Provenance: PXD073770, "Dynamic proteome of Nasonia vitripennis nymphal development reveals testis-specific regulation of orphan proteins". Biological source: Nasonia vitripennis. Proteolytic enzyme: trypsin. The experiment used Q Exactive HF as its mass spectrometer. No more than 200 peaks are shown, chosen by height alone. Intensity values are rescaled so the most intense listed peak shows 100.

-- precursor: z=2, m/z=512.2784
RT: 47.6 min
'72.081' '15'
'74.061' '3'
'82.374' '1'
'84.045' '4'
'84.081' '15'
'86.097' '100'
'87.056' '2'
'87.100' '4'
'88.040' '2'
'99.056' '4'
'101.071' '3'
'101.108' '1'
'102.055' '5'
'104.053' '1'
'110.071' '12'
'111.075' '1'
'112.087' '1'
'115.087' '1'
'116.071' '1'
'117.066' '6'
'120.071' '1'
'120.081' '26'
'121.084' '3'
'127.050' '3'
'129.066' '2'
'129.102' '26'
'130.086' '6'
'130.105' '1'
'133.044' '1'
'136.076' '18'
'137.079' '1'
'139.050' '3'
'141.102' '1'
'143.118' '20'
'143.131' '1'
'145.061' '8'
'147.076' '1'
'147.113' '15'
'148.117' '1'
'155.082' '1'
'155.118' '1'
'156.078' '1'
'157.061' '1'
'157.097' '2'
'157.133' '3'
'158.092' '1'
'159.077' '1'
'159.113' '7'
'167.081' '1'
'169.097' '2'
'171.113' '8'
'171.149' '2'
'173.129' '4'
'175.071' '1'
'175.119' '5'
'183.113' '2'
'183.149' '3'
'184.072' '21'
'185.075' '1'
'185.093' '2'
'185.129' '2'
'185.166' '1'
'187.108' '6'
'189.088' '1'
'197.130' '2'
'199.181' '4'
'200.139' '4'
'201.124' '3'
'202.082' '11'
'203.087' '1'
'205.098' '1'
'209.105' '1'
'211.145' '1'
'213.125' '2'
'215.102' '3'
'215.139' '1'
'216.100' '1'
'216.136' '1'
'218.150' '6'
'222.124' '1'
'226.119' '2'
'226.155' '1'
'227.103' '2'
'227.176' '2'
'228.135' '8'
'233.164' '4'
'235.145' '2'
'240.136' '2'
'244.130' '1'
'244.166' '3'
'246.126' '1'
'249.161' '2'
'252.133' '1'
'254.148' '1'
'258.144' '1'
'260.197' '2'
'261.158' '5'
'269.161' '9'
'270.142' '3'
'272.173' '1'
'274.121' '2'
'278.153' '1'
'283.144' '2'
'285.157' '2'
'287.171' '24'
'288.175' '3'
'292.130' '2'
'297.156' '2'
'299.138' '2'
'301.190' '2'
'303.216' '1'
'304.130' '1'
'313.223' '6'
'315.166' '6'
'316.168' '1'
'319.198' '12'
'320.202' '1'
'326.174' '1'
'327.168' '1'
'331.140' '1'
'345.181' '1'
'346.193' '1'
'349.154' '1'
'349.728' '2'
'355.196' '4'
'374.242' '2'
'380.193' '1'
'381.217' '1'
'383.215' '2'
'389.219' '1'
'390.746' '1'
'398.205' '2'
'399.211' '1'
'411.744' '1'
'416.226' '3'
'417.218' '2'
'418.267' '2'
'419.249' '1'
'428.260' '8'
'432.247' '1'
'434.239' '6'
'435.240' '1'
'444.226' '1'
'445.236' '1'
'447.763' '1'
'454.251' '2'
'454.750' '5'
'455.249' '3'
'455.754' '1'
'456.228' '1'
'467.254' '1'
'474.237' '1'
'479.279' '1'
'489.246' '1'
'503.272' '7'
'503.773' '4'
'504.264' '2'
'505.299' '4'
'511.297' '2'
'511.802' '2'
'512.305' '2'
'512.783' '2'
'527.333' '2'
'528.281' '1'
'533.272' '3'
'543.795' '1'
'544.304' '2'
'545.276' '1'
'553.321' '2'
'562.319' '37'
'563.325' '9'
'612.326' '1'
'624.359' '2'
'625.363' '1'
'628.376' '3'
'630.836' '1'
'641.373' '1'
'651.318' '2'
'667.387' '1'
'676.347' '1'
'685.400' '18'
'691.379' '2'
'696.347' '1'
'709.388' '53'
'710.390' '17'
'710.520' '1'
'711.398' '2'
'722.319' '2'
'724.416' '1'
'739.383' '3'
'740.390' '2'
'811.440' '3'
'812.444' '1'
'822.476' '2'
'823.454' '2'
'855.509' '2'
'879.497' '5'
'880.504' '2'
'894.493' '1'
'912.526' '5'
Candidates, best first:
* GSGLFGSVTAK - 99%
Calculated mass: 1022.5397 Da | Share of listed intensity explained: 65% | Source protein: Tyr recombinase domain-containing protein (100122952, A0A7M7HH37) | Organism: Nasonia vitripennis
Identified fragments: 147.113 is y1, 218.150 is y2, 319.198 is y3, 418.267 is y4, 505.299 is y5, 562.319 is y6, 709.388 is y7, 355.196 is y7++, 822.476 is y8, 879.497 is y9, 145.061 is b2, 202.082 is b3, 315.166 is b4, 129.102 is y1-H2O, 130.086 is y1-NH3, 200.139 is y2-H2O, 201.124 is y2-NH3, 301.190 is y3-H2O, 544.304 is y6-H2O, 691.379 is y7-H2O, 346.193 is y7-H2O++, 127.050 is b2-H2O, 184.072 is b3-H2O, 297.156 is b4-H2O, 444.226 is b5-H2O, 117.066 is a2, 287.171 is a4, 503.272 is p-H2O++, 143.118 is internal-GL-CO, 159.113 is internal-SV-CO, 169.097 is internal-SV-H2O, 171.113 is internal-GL, 187.108 is internal-SV, 205.098 is internal-FG, 226.119 is internal-GSV-H2O, 233.164 is internal-LF-CO, 240.136 is internal-SGL-H2O, 244.130 is internal-GSV, 258.144 is internal-SGL, 261.158 is internal-LF, 274.121 is internal-FGS-H2O, 292.130 is internal-FGS, 72.081 is Imm-V, 74.061 is Imm-T, 84.081 is Imm-K-NH3, 86.097 is Imm-L/I, 101.108 is Imm-K, 120.081 is Imm-F, 87.100 is Imm-L/I 13C, 121.084 is Imm-F 13C, 130.105 is y1-H2O 13C, 148.117 is y1 13C, 185.075 is b3-H2O 13C, 203.087 is b3 13C, 288.175 is a4 13C, 316.168 is b4 13C, 320.202 is y3 13C, 503.773 is p-H2O++ 13C, 563.325 is y6 13C, 710.390 is y7 13C, 711.398 is y7 13C2, 880.504 is y9 13C